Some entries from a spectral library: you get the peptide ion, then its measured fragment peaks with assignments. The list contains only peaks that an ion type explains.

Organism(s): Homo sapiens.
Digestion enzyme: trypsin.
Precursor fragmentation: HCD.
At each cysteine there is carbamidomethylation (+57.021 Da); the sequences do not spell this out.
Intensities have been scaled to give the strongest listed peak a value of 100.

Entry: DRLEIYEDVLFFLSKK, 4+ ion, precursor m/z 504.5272
102.055,10 Imm-E
120.081,31 Imm-F
129.102,28 y1-H2O+
130.086,4 y1-NH3+
136.076,100 Imm-Y
147.113,5 y1+
187.108,15 int DV-CO
198.123,3 int SK-H2O
215.103,9 int DV
216.134,15 int SK
227.066,5 int ED-H2O
233.165,9 int LF-CO
245.077,12 int ED
255.108,18 b2-NH3+
261.159,10 int LF
265.118,14 int YE-CO
267.149,4 int FF-CO
272.135,17 b2+
275.208,7 y2+
293.113,7 int YE
295.145,5 int FF
326.134,4 int EDV-H2O
328.186,5 int DVL
344.145,7 int EDV
348.191,3 int FLS
357.224,4 a3+
362.240,14 y3+
368.194,4 b3-NH3+
385.220,10 b3+
399.234,6 int RLE
408.141,11 int YED
408.229,6 int LFF
475.257,2 int DVLF
475.322,13 y4+
486.267,19 a4+
495.258,3 int FFLS
514.262,92 b4+
599.350,12 a5+
609.334,2 b5-H2O+
622.392,20 y5+
627.346,35 b5+
762.409,3 a6+
769.460,25 y6+
790.403,6 b6+
882.543,13 y7+
981.605,3 y8+
1034.485,3 b8+
How sure: 99%

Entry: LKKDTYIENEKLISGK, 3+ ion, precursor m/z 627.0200
101.108,2 Imm-K
102.055,6 Imm-E
129.102,100 y1-H2O+
130.087,11 y1-NH3+
136.076,16 Imm-Y
147.113,10 y1+
186.124,6 y2-H2O+
204.134,9 y2+
242.187,3 b2+
291.166,11 y3+
404.252,4 y4+
517.334,4 y5+
645.431,3 y6+
819.437,3 y14++
888.511,3 y8+
1017.551,5 y9+
How sure: 90%

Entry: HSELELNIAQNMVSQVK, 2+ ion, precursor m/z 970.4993
101.071,23 Imm-Q
110.072,100 Imm-H
129.102,65 y1-H2O+
130.086,17 y1-NH3+
147.113,39 y1+
216.098,15 int SQ
225.099,80 b2+
246.181,22 y2+
354.141,42 b3+
357.213,7 y3-NH3+
374.239,8 y3+
439.230,16 a4+
461.271,66 y4+
467.224,34 b4+
559.287,19 b10-H2O++
560.341,24 y5+
578.258,7 b5-H2O+
596.268,71 b5+
625.309,29 b11++
690.836,20 b12++
709.351,43 b6+
787.413,15 y7-H2O+
805.423,17 y7+
823.394,39 b7+
933.484,24 y8+
936.479,48 b8+
961.494,49 precursor-H2O++
1004.520,82 y9+
1007.513,30 b9+
1117.598,27 y10+
1135.573,7 b10+
1231.649,48 y11+
1344.727,36 y12+
1380.659,19 b12+
1473.774,24 y13+
1479.734,13 b13+
How sure: 99%

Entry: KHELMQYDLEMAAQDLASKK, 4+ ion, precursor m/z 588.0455
101.072,38 Imm-Q
102.056,20 Imm-E
104.053,48 Imm-M
110.072,24 Imm-H
129.103,66 y1-H2O+
130.086,27 y1-NH3+
136.076,100 Imm-Y
147.113,37 y1+
157.134,21 int LA-CO
185.129,14 int LA
201.124,34 int DL-CO
215.139,21 int EL-CO
229.119,20 int DL
243.134,18 int EL
358.161,17 int DLE
362.240,16 y3+
386.225,12 y7-H2O++
430.747,12 y8++
433.278,24 y4+
523.242,27 b8++
531.785,14 y10++
546.361,22 y5+
579.786,21 b9++
635.793,14 b10-NH3++
639.328,15 b5+
644.305,41 b10++
652.850,21 y12++
661.390,29 y6+
710.367,24 y13++
745.343,15 b12++
767.388,12 b6+
789.447,21 y7+
791.897,20 y14++
843.460,27 y8-NH3+
860.485,38 y8+
931.524,29 y9+
1062.558,17 y10+
How sure: 99%